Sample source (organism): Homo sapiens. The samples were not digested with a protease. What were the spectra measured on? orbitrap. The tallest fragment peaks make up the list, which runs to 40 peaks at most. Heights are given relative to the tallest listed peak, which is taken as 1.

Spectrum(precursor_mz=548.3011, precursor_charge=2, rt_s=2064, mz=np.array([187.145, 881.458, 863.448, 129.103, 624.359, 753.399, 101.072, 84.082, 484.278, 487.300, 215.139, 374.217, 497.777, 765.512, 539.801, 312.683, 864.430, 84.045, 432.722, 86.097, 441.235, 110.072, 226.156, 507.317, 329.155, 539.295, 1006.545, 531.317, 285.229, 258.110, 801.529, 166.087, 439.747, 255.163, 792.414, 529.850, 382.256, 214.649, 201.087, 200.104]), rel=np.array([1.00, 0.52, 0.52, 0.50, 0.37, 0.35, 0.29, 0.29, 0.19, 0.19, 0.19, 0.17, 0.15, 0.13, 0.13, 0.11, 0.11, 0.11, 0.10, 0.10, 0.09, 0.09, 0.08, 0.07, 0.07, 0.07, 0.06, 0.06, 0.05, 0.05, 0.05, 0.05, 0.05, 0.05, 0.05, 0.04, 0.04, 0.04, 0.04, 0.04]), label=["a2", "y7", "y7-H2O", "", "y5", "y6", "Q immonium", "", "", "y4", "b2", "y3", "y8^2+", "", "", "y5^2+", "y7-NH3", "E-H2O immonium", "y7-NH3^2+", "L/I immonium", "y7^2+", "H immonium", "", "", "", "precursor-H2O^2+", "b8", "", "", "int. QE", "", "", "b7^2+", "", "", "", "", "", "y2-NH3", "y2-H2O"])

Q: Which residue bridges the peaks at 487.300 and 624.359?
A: The distance between the peaks is 137.059, which fits the residue mass of histidine (H), 137.059.

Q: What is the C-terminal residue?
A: A = alanine.

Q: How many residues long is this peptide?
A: Length: 9 residues.

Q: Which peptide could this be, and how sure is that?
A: TLQEHLRQA
Certainty: 99%
Close rivals: none in contention

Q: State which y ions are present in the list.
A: y3, y4, y5, y6, y7 and y8.